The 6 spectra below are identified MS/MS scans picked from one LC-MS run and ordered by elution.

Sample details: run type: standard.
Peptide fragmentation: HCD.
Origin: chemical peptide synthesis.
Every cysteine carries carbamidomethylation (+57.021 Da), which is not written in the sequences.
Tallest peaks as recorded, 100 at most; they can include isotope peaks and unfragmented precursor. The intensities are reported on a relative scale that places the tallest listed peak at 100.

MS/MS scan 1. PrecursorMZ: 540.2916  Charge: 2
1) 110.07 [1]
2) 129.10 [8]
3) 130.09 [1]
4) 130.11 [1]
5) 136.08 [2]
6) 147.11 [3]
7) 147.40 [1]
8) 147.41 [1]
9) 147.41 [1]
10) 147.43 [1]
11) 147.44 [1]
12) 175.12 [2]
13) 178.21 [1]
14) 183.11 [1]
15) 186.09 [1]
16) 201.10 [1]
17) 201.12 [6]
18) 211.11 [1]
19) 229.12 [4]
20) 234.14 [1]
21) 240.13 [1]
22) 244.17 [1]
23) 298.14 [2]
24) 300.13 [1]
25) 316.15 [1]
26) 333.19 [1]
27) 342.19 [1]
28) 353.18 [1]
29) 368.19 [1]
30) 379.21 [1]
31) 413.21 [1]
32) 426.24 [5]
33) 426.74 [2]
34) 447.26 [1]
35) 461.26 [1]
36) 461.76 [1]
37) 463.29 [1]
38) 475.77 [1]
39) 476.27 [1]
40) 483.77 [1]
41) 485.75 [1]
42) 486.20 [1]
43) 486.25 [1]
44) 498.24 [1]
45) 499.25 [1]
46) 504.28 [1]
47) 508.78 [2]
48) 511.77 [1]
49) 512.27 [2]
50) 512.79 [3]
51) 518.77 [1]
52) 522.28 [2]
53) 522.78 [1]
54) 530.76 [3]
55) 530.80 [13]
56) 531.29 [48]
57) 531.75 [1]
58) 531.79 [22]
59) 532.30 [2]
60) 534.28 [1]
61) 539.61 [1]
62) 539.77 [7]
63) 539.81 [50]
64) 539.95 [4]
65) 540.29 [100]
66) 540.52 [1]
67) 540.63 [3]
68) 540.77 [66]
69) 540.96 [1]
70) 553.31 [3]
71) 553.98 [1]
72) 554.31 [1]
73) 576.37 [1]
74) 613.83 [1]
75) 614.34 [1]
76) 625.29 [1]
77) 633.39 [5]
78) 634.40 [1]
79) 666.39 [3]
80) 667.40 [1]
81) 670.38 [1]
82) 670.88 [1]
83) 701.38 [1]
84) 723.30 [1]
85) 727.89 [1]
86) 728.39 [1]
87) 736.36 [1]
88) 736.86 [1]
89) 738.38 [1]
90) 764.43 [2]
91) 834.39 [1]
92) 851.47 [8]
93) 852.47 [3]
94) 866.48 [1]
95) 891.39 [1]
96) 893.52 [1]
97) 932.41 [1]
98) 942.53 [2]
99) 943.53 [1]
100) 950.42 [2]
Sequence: EVSMGLTKSK [0.99]
Bonds covered: 8 of 9
Interpreted peaks: y1-H2O at 129.10 | y1-NH3 at 130.09 | y1-H2O M+1 at 130.11 | y1 at 147.11 | a2 at 201.12 | b2-H2O at 211.11 | b2 at 229.12 | y2 at 234.14 | b3-H2O at 298.14 | b3 at 316.15 | y8 2+ at 426.24 | y8 2+ M+1 at 426.74 | y4 at 463.29 | y9 2+ at 475.77 | y9 2+ M+1 at 476.27 | b5-H2O at 486.20 | parent-H2O 2+ at 531.29 | parent-H2O 2+ M+1 at 531.79 | parent-H2O 2+ M+2 at 532.30 | parent 2+ at 540.29 | y5 at 576.37 | y6 at 633.39 | y6 M+1 at 634.40 | y7 at 764.43 | y8 at 851.47 | y8 M+1 at 852.47

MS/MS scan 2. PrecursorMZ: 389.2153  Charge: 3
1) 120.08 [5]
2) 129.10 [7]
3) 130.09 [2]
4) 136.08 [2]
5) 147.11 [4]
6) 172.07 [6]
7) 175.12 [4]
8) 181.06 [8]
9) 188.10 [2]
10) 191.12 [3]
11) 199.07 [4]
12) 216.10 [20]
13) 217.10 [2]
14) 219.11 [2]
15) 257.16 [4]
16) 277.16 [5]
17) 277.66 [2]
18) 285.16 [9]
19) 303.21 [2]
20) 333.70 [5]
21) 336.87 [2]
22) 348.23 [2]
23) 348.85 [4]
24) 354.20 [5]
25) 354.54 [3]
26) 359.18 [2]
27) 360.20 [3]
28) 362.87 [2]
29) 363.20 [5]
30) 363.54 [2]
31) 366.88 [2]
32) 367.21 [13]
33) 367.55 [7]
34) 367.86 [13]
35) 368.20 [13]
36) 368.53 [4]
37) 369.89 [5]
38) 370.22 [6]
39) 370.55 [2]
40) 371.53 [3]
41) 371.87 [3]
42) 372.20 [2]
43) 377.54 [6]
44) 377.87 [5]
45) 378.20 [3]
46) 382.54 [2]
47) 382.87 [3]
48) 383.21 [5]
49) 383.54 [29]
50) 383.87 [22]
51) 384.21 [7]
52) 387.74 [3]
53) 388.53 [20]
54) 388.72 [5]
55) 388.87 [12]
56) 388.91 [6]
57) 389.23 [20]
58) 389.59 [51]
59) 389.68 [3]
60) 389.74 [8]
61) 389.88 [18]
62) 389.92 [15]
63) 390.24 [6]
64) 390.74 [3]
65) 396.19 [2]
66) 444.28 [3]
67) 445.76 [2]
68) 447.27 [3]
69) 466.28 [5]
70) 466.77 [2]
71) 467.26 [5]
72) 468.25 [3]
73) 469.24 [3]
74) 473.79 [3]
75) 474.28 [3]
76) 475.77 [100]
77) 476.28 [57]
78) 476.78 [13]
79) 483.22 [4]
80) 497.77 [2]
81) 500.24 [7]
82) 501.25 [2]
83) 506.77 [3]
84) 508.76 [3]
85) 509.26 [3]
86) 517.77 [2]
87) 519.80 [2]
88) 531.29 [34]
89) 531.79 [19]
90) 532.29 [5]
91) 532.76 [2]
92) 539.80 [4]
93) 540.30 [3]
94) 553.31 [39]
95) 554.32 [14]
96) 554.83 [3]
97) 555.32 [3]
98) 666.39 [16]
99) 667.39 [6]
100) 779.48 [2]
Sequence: SQGNIISYKR [0.99]
Bonds covered: 9 of 9
Interpreted peaks: imm. Y at 136.08 | int GN at 172.07 | y1 at 175.12 | a2 at 188.10 | b2-NH3 at 199.07 | b2 at 216.10 | b2 M+1 at 217.10 | y4 2+ at 277.16 | y4 2+ M+1 at 277.66 | int GNI at 285.16 | y2 at 303.21 | y5 2+ at 333.70 | y9 3+ at 360.20 | parent-H2O 3+ at 383.21 | parent-NH3 3+ at 383.54 | parent-NH3 3+ M+1 at 383.87 | parent-NH3 3+ M+2 at 384.21 | y7 2+ at 447.27 | y3 at 466.28 | y8-H2O 2+ at 466.77 | y8-NH3 2+ at 467.26 | y8 2+ at 475.77 | y8 2+ M+1 at 476.28 | y8 2+ M+2 at 476.78 | b5-NH3 at 483.22 | b5 at 500.24 | y9-NH3 2+ at 531.29 | y9-NH3 2+ M+1 at 531.79 | y9-NH3 2+ M+2 at 532.29 | y9 2+ at 539.80 | y4 at 553.31 | y5 at 666.39 | y5 M+1 at 667.39 | y6 at 779.48

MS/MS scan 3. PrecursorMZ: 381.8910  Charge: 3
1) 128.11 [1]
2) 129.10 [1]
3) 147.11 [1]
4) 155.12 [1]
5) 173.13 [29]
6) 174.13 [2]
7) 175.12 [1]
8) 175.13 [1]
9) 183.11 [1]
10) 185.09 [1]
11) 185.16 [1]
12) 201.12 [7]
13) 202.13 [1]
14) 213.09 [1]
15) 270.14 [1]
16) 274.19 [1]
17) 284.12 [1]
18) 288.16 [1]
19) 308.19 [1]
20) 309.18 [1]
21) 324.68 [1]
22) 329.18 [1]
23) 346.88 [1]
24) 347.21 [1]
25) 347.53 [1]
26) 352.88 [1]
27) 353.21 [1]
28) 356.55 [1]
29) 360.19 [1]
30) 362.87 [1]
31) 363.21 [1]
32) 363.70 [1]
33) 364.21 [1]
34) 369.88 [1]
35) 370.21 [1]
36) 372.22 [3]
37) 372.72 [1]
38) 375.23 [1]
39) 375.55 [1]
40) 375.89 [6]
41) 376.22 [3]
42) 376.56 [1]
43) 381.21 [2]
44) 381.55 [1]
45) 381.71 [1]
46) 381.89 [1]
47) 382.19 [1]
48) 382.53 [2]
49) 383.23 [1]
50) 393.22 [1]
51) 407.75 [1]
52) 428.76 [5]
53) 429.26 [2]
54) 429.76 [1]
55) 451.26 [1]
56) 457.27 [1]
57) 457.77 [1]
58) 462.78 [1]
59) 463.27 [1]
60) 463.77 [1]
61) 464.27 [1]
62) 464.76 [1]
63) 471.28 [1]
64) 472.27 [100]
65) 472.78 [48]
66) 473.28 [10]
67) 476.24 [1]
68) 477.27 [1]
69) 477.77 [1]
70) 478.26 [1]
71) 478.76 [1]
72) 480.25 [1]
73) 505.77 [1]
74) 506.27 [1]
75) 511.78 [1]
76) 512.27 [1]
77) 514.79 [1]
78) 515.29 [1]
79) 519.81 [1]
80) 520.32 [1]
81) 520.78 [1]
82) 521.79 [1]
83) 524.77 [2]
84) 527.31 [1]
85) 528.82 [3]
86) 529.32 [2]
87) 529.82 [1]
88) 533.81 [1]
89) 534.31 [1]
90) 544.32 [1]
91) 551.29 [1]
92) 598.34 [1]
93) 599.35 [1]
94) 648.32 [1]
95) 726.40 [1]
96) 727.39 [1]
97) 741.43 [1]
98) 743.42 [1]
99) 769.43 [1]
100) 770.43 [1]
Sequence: SLSLQANRVR [0.90]
Bonds covered: 7 of 9
Interpreted peaks: a2 at 173.13 | a2 M+1 at 174.13 | y1 at 175.12 | a2 M+2 at 175.13 | b2-H2O at 183.11 | b2 at 201.12 | b2 M+1 at 202.13 | b3-H2O at 270.14 | y2 at 274.19 | b3 at 288.16 | y5 2+ at 308.19 | int SLQ at 329.18 | y9 3+ at 352.88 | y9 3+ M+1 at 353.21 | y6-NH3 2+ at 363.70 | y6-NH3 2+ M+1 at 364.21 | y6 2+ at 372.22 | y6 2+ M+1 at 372.72 | parent-H2O 3+ at 375.89 | parent-H2O 3+ M+1 at 376.22 | parent-H2O 3+ M+2 at 376.56 | parent 3+ at 381.89 | y7 2+ at 428.76 | y7 2+ M+1 at 429.26 | y7 2+ M+2 at 429.76 | y8-H2O 2+ at 463.27 | y8-NH3 2+ at 463.77 | y8-NH3 2+ M+1 at 464.27 | y8-NH3 2+ M+2 at 464.76 | y8 2+ at 472.27 | y8 2+ M+1 at 472.78 | y8 2+ M+2 at 473.28 | y9-H2O 2+ at 519.81 | y9-H2O 2+ M+1 at 520.32 | y4-NH3 at 527.31 | y9 2+ at 528.82 | y9 2+ M+1 at 529.32 | y9 2+ M+2 at 529.82 | y5-NH3 at 598.34 | y5-NH3 M+1 at 599.35 | y6-NH3 at 726.40

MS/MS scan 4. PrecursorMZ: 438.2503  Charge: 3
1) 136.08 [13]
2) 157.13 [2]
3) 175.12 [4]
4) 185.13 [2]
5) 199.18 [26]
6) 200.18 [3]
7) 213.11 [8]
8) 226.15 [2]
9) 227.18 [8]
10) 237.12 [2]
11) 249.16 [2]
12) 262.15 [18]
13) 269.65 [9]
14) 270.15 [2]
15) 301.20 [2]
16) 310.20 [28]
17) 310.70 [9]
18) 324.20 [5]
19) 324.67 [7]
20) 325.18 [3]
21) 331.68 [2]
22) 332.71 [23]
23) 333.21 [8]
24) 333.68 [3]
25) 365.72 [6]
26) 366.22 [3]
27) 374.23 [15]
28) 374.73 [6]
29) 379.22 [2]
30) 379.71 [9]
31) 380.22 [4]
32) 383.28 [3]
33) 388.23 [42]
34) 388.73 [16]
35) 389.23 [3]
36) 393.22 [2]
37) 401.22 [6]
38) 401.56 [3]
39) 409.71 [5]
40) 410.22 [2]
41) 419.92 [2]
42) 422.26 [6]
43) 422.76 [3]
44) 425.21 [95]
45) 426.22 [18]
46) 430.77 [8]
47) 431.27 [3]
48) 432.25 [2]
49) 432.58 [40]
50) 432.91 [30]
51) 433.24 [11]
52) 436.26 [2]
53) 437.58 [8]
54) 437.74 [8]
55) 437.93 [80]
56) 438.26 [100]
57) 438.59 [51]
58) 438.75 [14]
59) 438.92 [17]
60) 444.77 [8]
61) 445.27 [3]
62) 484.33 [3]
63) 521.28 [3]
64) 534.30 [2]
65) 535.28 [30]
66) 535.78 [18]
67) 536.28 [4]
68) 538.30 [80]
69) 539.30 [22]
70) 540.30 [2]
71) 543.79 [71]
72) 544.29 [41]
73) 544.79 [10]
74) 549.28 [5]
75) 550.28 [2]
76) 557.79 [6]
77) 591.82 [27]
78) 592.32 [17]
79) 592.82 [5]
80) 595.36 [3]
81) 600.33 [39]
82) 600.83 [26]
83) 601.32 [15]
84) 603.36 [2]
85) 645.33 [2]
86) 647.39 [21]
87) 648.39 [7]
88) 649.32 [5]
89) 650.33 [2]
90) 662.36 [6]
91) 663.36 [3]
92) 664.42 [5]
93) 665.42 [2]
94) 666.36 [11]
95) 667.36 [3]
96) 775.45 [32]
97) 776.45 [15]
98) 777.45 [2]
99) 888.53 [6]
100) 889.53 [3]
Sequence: LIRTYQLYSR [0.99]
Bonds covered: 9 of 9
Interpreted peaks: imm. Y at 136.08 | y1 at 175.12 | a2 at 199.18 | a2 M+1 at 200.18 | y3 2+ at 213.11 | b2 at 227.18 | y2 at 262.15 | y4 2+ at 269.65 | y4 2+ M+1 at 270.15 | b5 2+ at 324.20 | y5-H2O 2+ at 324.67 | y5-H2O 2+ M+1 at 325.18 | y5 2+ at 333.68 | b6-H2O 2+ at 379.22 | b6-NH3 2+ at 379.71 | b6-NH3 2+ M+1 at 380.22 | b3 at 383.28 | b6 2+ at 388.23 | b6 2+ M+1 at 388.73 | b6 2+ M+2 at 389.23 | y3 at 425.21 | y3 M+1 at 426.22 | parent-NH3 3+ at 432.58 | parent-NH3 3+ M+1 at 432.91 | parent-NH3 3+ M+2 at 433.24 | b7-NH3 2+ at 436.26 | b7 2+ at 444.77 | b7 2+ M+1 at 445.27 | b4 at 484.33 | int IRTY at 534.30 | y8-NH3 2+ at 535.28 | y8-NH3 2+ M+1 at 535.78 | y8-NH3 2+ M+2 at 536.28 | y4 at 538.30 | y4 M+1 at 539.30 | y4 M+2 at 540.30 | y8 2+ at 543.79 | y8 2+ M+1 at 544.29 | y8 2+ M+2 at 544.79 | int RTYQ at 549.28 | int RTYQ M+1 at 550.28 | y9-NH3 2+ at 591.82 | y9-NH3 2+ M+1 at 592.32 | y9-NH3 2+ M+2 at 592.82 | y9 2+ at 600.33 | y9 2+ M+1 at 600.83 | b5 at 647.39 | b5 M+1 at 648.39 | y5 at 666.36 | y5 M+1 at 667.36 | b6 at 775.45 | b6 M+1 at 776.45 | b6 M+2 at 777.45 | b7 at 888.53 | b7 M+1 at 889.53

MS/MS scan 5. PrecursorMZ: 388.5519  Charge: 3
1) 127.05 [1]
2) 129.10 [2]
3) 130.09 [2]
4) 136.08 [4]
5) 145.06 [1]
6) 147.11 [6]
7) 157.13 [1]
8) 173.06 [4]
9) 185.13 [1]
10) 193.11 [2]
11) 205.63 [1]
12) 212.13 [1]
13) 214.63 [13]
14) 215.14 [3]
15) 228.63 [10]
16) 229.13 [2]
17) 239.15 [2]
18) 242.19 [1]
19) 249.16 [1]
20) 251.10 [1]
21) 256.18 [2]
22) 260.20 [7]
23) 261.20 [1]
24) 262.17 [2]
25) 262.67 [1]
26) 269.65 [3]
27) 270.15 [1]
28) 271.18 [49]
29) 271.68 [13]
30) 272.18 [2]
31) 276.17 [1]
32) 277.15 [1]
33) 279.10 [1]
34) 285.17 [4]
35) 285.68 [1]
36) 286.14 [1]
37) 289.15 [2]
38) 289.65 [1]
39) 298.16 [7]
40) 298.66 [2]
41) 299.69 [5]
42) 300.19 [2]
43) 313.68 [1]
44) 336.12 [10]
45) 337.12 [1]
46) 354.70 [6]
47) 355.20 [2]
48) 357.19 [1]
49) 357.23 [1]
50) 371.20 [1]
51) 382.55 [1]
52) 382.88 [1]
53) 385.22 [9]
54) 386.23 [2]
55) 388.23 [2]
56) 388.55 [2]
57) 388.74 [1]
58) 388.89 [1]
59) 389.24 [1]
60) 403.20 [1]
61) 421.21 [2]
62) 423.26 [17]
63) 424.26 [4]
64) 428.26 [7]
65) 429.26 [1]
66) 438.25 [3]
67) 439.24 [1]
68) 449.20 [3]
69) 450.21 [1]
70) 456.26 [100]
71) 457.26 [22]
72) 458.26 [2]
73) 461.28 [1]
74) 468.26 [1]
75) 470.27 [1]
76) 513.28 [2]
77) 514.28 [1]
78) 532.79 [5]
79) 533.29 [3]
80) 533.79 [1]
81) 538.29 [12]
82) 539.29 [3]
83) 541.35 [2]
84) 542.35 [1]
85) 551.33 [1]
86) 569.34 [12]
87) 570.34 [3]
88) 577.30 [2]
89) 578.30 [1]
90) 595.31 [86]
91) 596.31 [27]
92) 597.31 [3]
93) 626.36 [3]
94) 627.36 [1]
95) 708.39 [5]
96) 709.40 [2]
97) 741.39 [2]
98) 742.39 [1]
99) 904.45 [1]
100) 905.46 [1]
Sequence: VREALGDYLK [0.99]
Bonds covered: 9 of 9
Interpreted peaks: y1-H2O at 129.10 | y1-NH3 at 130.09 | imm. Y at 136.08 | int GD-CO at 145.06 | y1 at 147.11 | int AL-CO at 157.13 | int GD at 173.06 | int AL at 185.13 | b3 2+ at 193.11 | y3 2+ at 212.13 | b4 2+ at 228.63 | b4 2+ M+1 at 229.13 | b2-NH3 at 239.15 | y2-H2O at 242.19 | int YL-CO at 249.16 | int DY-CO at 251.10 | b2 at 256.18 | y2 at 260.20 | y2 M+1 at 261.20 | y4 2+ at 269.65 | y4 2+ M+1 at 270.15 | b5-H2O 2+ at 276.17 | int YL at 277.15 | int DY at 279.10 | b5 2+ at 285.17 | b5 2+ M+1 at 285.68 | int LGD at 286.14 | y5-H2O 2+ at 289.15 | y5-H2O 2+ M+1 at 289.65 | y5 2+ at 298.16 | y5 2+ M+1 at 298.66 | b6 2+ at 313.68 | int GDY at 336.12 | int GDY M+1 at 337.12 | y6 2+ at 354.70 | y6 2+ M+1 at 355.20 | int REA at 357.19 | a3 at 357.23 | b7 2+ at 371.20 | parent-H2O 3+ at 382.55 | parent-H2O 3+ M+1 at 382.88 | b3 at 385.22 | b3 M+1 at 386.23 | parent 3+ at 388.55 | parent 3+ M+1 at 388.89 | y3 at 423.26 | y3 M+1 at 424.26 | a4 at 428.26 | a4 M+1 at 429.26 | b4-H2O at 438.25 | int LGDY at 449.20 | int LGDY M+1 at 450.21 | b4 at 456.26 | b4 M+1 at 457.26 | b4 M+2 at 458.26 | int REAL at 470.27 | y9 2+ at 532.79 | y9 2+ M+1 at 533.29 | y9 2+ M+2 at 533.79 | y4 at 538.29 | y4 M+1 at 539.29 | a5 at 541.35 | a5 M+1 at 542.35 | b5-H2O at 551.33 | b5 at 569.34 | b5 M+1 at 570.34 | y5-H2O at 577.30 | y5-H2O M+1 at 578.30 | y5 at 595.31 | y5 M+1 at 596.31 | y5 M+2 at 597.31 | b6 at 626.36 | b6 M+1 at 627.36 | y6 at 708.39 | y6 M+1 at 709.40 | b7 at 741.39 | b7 M+1 at 742.39 | b8 at 904.45 | b8 M+1 at 905.46

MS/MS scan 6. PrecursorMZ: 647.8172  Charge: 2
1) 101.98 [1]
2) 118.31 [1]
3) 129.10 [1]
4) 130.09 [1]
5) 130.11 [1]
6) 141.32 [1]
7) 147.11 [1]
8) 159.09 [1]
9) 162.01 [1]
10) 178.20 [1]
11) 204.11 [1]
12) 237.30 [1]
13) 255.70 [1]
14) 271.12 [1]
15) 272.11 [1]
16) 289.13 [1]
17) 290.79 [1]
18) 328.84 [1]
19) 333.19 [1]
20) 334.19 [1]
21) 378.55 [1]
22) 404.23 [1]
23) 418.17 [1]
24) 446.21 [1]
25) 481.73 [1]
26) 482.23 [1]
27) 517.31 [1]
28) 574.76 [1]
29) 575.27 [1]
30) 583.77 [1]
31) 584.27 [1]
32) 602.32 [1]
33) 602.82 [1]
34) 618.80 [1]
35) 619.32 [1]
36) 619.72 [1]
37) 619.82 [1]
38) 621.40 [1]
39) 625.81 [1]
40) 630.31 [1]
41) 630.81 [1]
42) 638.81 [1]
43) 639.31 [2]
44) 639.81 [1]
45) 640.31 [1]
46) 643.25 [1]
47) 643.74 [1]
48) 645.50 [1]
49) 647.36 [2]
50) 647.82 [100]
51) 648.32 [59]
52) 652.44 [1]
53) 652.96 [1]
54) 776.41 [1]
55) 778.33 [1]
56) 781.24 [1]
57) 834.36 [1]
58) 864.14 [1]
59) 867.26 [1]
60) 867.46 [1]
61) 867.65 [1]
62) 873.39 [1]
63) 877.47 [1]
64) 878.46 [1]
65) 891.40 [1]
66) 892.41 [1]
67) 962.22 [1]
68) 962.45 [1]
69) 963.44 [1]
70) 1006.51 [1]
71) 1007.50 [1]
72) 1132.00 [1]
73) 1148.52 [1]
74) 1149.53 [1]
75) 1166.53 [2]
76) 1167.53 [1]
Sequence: KCETCVLAWK [0.99]
Bonds covered: 8 of 9
Interpreted peaks: y1-H2O at 129.10 | y1-NH3 at 130.09 | y1-H2O M+1 at 130.11 | y1 at 147.11 | imm. W at 159.09 | b2-H2O at 271.12 | b2-NH3 at 272.11 | b2 at 289.13 | y2 at 333.19 | y2 M+1 at 334.19 | y3 at 404.23 | b3 at 418.17 | b7 2+ at 446.21 | b8 2+ at 481.73 | b8 2+ M+1 at 482.23 | y4 at 517.31 | b9 2+ at 574.76 | b9 2+ M+1 at 575.27 | y9 2+ at 583.77 | y9 2+ M+1 at 584.27 | parent-H2O 2+ at 638.81 | parent-NH3 2+ at 639.31 | parent-NH3 2+ M+1 at 639.81 | parent-NH3 2+ M+2 at 640.31 | parent 2+ at 647.82 | parent 2+ M+1 at 648.32 | y6 at 776.41 | b6 at 778.33 | b7-H2O at 873.39 | y7 at 877.47 | b7 at 891.40 | b7 M+1 at 892.41 | b8 at 962.45 | b8 M+1 at 963.44 | y8 at 1006.51 | b9 at 1148.52 | b9 M+1 at 1149.53 | y9 at 1166.53 | y9 M+1 at 1167.53